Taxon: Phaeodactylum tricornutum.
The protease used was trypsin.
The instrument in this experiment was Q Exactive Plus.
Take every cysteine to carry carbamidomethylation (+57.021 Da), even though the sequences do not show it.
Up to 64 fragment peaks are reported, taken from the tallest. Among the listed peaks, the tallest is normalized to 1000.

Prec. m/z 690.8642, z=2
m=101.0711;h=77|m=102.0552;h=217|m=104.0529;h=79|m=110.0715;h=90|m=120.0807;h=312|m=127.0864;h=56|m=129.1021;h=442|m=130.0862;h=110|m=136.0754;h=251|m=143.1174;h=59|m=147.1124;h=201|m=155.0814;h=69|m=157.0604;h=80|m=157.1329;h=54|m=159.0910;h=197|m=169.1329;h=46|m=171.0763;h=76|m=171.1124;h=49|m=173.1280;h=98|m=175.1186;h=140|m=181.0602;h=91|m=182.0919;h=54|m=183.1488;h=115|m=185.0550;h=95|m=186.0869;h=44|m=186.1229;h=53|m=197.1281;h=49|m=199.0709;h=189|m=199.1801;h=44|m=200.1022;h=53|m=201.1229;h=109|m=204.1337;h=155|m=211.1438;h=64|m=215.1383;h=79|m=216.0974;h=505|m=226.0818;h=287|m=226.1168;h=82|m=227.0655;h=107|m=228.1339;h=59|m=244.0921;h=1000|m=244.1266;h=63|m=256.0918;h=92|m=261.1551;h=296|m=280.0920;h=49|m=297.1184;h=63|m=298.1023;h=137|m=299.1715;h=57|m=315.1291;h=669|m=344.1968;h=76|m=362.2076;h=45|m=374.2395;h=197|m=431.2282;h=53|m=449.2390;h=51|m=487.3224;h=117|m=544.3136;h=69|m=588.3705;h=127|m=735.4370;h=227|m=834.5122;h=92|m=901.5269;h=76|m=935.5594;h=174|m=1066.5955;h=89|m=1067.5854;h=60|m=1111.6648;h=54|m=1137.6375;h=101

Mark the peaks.
  147.11 y1 +K
  261.16 y2 +N
  374.24 y3 +L
  487.32 y4 +L
  588.37 y5 +T
  735.44 y6 +F
  834.51 y7 +V
  935.56 y8 +T
  1066.60 y9 +M
  1137.64 y10 +A
  244.09 b2 +NE
  315.13 b3 +A
  129.10 y1-H2O
  130.09 y1-NH3
  244.13 y2-NH3
  226.08 b2-H2O
  227.07 b2-NH3
  297.12 b3-H2O
  298.10 b3-NH3
  216.10 a2
  173.13 internal TV-CO
  197.13 internal TL-H2O
  201.12 internal TV
  215.14 internal TL
  228.13 internal LN
  344.20 internal FTL-H2O
  362.21 internal FTL
  449.24 internal TVFT
  102.06 Imm-E
  104.05 Imm-M
  120.08 Imm-F

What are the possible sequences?
NEAMTVFTLLNK (prob. 0.99)

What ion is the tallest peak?
Peak m/z 244.0921 -> b2: the first 2 residues (NE), charge 1+.

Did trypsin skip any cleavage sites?
Zero.

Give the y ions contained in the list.
y1, y2, y3, y4, y5, y6, y7, y8, y9 and y10.